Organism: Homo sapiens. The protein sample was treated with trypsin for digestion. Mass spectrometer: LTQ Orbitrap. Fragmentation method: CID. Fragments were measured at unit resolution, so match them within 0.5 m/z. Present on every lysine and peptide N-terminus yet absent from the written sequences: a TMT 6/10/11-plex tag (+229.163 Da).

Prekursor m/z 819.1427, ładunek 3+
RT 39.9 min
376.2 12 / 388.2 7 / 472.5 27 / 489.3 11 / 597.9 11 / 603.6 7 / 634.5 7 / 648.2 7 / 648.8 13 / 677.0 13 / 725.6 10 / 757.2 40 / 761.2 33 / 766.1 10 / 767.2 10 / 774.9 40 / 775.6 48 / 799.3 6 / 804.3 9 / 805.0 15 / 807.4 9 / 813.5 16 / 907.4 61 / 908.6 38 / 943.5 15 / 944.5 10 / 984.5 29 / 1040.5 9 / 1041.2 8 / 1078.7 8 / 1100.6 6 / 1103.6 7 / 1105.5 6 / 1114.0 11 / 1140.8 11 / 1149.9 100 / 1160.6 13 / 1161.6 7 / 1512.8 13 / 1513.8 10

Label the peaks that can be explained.
m/z 376.2: y1
m/z 907.4: y6
m/z 1103.6: y8
m/z 1160.6: y9
m/z 1512.8: y13
m/z 757.2: y13(2+)
m/z 984.5: y15(2+)
m/z 388.2: b2
m/z 489.3: b3
m/z 943.5: b5
m/z 472.5: b5(2+)
m/z 597.9: b8(2+)
m/z 648.8: b9(2+)
m/z 677.0: b10(2+)
m/z 725.6: b11(2+)
m/z 774.9: b12(2+)
m/z 766.1: b12-H2O(2+)
m/z 1040.5: b17(2+) or b6
m/z 813.5: precursor-H2O(3+)
m/z 908.6: y6 M+1
m/z 944.5: b5 M+1
m/z 1161.6: y9 M+1
m/z 1513.8: y13 M+1

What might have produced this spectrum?
ASTPKPPGTGPVPSFAEK
Confidence in the match: high, 99%
Also possible: -